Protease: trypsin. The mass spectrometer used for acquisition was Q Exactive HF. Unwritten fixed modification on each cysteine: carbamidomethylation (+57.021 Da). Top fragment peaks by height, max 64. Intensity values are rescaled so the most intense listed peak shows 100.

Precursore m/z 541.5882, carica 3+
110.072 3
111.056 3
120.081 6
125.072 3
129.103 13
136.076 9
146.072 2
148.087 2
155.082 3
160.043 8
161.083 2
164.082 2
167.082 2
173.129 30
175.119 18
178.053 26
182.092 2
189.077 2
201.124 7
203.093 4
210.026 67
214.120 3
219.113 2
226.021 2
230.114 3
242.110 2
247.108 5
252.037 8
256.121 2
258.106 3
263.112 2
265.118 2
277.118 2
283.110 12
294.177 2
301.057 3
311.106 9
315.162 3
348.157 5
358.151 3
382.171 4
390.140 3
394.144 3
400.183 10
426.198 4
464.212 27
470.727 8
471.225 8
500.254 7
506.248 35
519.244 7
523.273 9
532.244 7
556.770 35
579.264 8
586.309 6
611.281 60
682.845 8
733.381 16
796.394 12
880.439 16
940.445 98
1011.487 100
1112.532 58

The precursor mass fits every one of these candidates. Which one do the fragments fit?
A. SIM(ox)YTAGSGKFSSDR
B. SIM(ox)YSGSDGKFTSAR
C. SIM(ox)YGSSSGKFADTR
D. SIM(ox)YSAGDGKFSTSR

Option A. Matches (b and y ions) = 12 for A, 5 for B, 5 for C and 5 for D.

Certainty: confident, 99%
Peak identities: y1 at 175.119, y4 at 464.212, y5 at 611.281, y7 at 796.394, y9 at 940.445, y9²⁺ at 470.727, y10 at 1011.487, y10²⁺ at 506.248, y11 at 1112.532, y11²⁺ at 556.770, b2 at 201.124, b3 at 348.157, a2 at 173.129, int TAG at 230.114, int YT-H2O at 247.108, int YT at 265.118, int M(ox)Y-CO at 283.110, int M(ox)Y at 311.106, imm(F) at 120.081, imm(Y) at 136.076, y9²⁺ iso1 at 471.225